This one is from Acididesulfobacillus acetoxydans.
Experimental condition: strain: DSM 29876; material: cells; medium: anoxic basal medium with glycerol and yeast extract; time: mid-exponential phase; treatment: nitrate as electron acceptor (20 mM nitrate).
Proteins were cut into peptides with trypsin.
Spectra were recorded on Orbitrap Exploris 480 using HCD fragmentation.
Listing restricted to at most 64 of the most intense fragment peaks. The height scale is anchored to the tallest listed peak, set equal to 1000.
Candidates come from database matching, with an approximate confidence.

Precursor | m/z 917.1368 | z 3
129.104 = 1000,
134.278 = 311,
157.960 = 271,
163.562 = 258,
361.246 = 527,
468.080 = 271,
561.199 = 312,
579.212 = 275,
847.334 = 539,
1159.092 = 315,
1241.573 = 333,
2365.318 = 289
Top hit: TGDASM(ox)PGNPALNSSDLANLVAYLKTL (toss-up, 60%)
Neutral mass: 2748.389 Da
Peak assignments:
361.25  y3
579.21  b6
847.33  b9
561.20  b6-H2O